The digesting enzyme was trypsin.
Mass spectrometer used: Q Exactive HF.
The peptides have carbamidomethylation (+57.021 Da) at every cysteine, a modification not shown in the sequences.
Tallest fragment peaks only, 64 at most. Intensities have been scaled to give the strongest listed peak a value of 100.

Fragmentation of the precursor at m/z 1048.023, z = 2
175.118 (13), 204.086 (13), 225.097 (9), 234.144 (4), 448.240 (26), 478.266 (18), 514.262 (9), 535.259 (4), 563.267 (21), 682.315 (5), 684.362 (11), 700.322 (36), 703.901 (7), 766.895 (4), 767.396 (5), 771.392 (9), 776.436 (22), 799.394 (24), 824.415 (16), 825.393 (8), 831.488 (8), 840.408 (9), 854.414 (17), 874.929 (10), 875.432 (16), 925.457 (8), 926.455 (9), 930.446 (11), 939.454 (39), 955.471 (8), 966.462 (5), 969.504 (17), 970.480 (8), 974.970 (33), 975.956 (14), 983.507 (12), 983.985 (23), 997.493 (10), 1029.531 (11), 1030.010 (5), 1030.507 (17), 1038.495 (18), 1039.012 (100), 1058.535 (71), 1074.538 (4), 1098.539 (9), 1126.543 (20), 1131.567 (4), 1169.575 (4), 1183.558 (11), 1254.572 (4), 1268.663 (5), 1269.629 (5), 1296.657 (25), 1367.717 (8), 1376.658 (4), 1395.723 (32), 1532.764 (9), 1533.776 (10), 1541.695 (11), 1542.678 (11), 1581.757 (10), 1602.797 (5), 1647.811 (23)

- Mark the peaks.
  m/z 448.240: y4
m/z 563.267: y5
m/z 700.322: y6
m/z 799.394: y7
m/z 969.504: y9
m/z 1098.539: y10
m/z 1169.575: y11
m/z 1581.757: y15
m/z 983.507: y18^2
m/z 514.262: b4
m/z 684.362: b6
m/z 926.455: b8
m/z 997.493: b9
m/z 1126.543: b10
m/z 1183.558: b11
m/z 1296.657: b12
m/z 1395.723: b13
m/z 1532.764: b14
m/z 766.895: b14^2
m/z 1647.811: b15
m/z 824.415: b15^2
m/z 874.929: b16^2
m/z 939.454: b17^2
m/z 974.970: b18^2
m/z 682.315: y6-H2O
m/z 930.446: b17-H2O^2
m/z 966.462: b18-NH3^2
m/z 1268.663: a12
m/z 1367.717: a13
m/z 1039.012: precursor-H2O^2
m/z 767.396: b14^2 13C
m/z 875.432: b16^2 13C
m/z 1533.776: b14 13C

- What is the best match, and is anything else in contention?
  ERVEAVNQAEGIVHDTEAK
Assignment confidence: 0.99

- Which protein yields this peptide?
  Heat shock 70 kDa protein cognate 5 (A0A7M7LL53), residues 582 to 600.

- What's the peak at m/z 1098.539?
  The signal at m/z 1098.539 corresponds to y10, namely the last 10 residues (EGIVHDTEAK), charge 1+.